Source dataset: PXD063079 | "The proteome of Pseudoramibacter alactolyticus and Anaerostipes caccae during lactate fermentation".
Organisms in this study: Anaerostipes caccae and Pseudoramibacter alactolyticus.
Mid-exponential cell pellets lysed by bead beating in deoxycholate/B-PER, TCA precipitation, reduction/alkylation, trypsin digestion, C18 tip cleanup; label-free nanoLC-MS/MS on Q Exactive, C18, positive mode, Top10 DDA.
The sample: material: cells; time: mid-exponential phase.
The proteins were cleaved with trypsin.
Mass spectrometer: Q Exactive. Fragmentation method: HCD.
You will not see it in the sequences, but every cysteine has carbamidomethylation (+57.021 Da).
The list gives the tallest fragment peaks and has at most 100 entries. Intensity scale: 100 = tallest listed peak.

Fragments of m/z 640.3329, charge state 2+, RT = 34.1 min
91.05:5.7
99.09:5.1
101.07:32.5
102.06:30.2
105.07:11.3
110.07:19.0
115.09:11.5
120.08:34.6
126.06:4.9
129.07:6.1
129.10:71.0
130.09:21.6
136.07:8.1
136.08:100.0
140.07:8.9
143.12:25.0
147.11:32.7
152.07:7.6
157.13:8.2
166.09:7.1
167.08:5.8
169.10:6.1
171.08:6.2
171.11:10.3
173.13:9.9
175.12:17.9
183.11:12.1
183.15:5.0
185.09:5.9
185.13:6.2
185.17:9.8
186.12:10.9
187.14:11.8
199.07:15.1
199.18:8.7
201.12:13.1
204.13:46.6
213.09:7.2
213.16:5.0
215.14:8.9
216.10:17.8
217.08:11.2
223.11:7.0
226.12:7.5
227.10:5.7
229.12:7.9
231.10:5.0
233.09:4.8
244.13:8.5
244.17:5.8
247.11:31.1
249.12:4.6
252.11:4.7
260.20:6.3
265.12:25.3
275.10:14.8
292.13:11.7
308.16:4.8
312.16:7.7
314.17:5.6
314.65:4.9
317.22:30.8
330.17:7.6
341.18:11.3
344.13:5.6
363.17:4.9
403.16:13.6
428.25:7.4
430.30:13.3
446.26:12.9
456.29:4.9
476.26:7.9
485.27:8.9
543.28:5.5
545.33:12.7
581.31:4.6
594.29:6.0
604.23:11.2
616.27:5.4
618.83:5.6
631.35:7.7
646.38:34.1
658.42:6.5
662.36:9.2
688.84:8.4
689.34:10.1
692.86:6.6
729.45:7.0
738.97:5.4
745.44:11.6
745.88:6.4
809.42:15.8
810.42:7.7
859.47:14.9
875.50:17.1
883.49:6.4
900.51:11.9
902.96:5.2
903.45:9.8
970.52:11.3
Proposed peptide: EYQNVTDILGK (moderate, 70%); alternatively ESYGNALVELGK (very weak, 20%)
More than one peptide fits the precursor and some of the fragments.
Observed mass: 1278.651 Da
What each peak is (best match):
101.07 imm(Q)
102.06 a1
129.10 y1-H2O
130.09 y1-NH3
136.08 imm(Y)
147.11 y1
186.12 y2-H2O
204.13 y2
265.12 a2
275.10 b2-H2O
312.16 internal-TDI-H2O
317.22 y3
330.17 internal-TDI
403.16 b3-H2O
430.30 y4
485.27 y9-H2O 2+
545.33 y5
616.27 b5-H2O
646.38 y6
745.44 y7
859.47 y8
970.52 y9-NH3